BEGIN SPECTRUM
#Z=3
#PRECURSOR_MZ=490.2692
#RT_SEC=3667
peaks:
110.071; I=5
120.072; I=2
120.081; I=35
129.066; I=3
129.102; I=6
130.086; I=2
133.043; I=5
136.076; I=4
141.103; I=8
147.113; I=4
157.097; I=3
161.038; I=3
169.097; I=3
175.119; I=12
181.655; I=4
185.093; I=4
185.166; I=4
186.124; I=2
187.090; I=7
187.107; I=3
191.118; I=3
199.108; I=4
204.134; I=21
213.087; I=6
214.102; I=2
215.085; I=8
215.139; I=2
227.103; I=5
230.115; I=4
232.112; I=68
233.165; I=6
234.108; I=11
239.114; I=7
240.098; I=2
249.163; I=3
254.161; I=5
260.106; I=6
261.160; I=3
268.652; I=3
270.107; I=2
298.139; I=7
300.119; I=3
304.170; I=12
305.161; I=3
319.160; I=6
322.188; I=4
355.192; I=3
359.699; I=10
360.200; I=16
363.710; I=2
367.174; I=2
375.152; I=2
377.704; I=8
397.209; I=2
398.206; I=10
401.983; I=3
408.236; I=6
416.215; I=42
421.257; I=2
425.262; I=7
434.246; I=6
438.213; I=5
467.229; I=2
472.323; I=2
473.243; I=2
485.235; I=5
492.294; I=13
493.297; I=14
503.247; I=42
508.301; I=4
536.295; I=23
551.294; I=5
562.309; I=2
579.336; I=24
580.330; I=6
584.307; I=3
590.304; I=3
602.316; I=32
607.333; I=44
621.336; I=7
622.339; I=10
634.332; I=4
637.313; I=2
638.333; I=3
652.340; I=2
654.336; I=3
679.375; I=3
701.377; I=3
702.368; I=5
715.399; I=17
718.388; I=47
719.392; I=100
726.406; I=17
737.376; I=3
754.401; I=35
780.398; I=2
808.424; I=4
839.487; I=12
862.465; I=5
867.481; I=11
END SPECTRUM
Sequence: RPPGQAFLVSPDGK
Estimated confidence: 0.99
Not ruled out: none found
PTMs: none | Chemical formula: C66H105N19O19 | Error: +1.6 ppm | Matched intensity: 47% | Cleavages seen: 11 of 13 | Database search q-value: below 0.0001 | From protein: ESX-1 secretion system protein EccCb1 (eccCb1, P9WNB1) | Position in protein: 556-569 | Taxon: Mycobacterium tuberculosis | Precursor neutral mass: 1467.786 Da | Residues the ladder does not order: R1-P2, P3-G4
Marked peaks: 147.113 [y1]; 204.134 [y2]; 319.160 [y3]; 416.215 [y4]; 503.247 [y5]; 602.316 [y6]; 715.399 [y7]; 862.465 [y8]; 254.161 [b2]; 408.236 [b4]; 536.295 [b5]; 268.652 [b5^2]; 607.333 [b6]; 304.170 [b6^2]; 754.401 [b7]; 377.704 [b7^2]; 867.481 [b8]; 434.246 [b8^2]; 129.102 [y1-18]; 130.086 [y1-17]; 186.124 [y2-18]; 187.107 [y2-17]; 398.206 [y4-18]; 485.235 [y5-18]; 584.307 [y6-18]; 590.304 [b6-17]; 737.376 [b7-17]; 508.301 [a5]; 579.336 [a6]; 726.406 [a7]; 839.487 [a8]; 270.107 [int(PDG)]; 300.119 [int(SPD)]; 120.081 [Imm-F]
Probably mixed in: C[Carbamidomethyl]VPEAVFR/2 at m/z 489.25, with 175.119 [y1]; 260.106 [b2]; 322.188 [y2]; 421.257 [y3]; 492.294 [y4]; 621.336 [y5]; 718.388 [y6]

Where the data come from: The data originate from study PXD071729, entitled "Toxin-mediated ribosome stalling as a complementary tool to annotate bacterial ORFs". Species sampled: Mycobacterium tuberculosis H37Rv. The protein sample was treated with trypsin for digestion. Instrument of acquisition: Orbitrap Eclipse.